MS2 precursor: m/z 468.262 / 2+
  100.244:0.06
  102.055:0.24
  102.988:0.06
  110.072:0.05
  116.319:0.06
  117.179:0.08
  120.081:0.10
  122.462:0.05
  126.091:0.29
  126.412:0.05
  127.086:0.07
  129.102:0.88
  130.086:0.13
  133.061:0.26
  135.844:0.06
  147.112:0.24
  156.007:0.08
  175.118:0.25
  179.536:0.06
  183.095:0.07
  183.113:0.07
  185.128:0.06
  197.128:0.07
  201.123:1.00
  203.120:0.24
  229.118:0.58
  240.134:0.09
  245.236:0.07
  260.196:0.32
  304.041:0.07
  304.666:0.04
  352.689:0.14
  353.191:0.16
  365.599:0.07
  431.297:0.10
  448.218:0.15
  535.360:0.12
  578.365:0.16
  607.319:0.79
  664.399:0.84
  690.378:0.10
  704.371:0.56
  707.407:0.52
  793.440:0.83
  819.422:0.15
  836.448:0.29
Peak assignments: 201.123 (a2+); 129.102 (y1-H2O+); 229.118 (b2+); 707.407 (y5+); 260.196 (y2+); 836.448 (y6+); 147.112 (y1+); 102.055 (Imm-E); 578.365 (y4+); 819.422 (y6-NH3+); 448.218 (internal-EFK[Carbamyl]); 130.086 (y1-NH3+); 431.297 (y3+); 120.081 (Imm-F); 690.378 (y5-NH3+)
Match: VEEFK[Carbamyl]LK [90%]
Modifications: carbamylation on K5
Formula: C43H70N10O13
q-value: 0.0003
Observed mass: 934.509 Da

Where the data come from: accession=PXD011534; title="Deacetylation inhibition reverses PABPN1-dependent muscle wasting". The sample under study is from Mus musculus. enzyme=trypsin. These spectra were measured on Q Exactive.